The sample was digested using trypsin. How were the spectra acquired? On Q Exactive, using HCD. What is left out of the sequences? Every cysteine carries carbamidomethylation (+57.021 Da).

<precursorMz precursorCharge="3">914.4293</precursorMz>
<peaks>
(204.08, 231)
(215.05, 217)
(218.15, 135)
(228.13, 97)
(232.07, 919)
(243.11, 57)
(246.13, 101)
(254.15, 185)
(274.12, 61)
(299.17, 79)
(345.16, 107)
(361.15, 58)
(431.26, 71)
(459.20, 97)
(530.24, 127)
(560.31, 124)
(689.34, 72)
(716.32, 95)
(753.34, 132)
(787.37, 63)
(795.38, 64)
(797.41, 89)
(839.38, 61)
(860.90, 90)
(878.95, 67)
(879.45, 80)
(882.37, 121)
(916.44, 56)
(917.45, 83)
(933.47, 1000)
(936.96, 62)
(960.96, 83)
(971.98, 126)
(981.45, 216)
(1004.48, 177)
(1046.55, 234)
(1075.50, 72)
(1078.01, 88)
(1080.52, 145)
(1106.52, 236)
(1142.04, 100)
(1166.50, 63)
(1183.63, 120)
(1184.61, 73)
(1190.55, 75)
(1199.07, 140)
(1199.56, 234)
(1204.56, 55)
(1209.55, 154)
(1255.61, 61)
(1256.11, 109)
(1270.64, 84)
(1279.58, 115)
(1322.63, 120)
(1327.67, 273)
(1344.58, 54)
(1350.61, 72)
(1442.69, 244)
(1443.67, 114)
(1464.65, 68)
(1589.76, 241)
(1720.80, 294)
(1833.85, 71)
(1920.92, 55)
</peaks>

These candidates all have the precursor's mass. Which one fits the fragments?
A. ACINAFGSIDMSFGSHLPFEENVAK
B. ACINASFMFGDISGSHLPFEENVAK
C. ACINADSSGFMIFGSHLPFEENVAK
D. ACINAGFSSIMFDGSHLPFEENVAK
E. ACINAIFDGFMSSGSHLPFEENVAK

Candidate D.

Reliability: 99%
Interpreted peaks:
218.15,y2
431.26,y4
560.31,y5
689.34,y6
933.47,y8
1046.55,y9
1270.64,y11
1327.67,y12
1442.69,y13
1589.76,y14
795.38,y14^2+
1720.80,y15
860.90,y15^2+
917.45,y16^2+
1920.92,y17
960.96,y17^2+
1004.48,y18^2+
1078.01,y19^2+
1106.52,y20^2+
1142.04,y21^2+
1199.07,y22^2+
1255.61,y23^2+
232.07,b2
345.16,b3
459.20,b4
530.24,b5
916.44,y8-17
1190.55,y22-17^2+
716.32,b7-18
204.08,a2
228.13,int. IN
243.11,int. NAG
246.13,int. CI-28
274.12,int. CI
299.17,int. INA
1256.11,y23^2+ isotope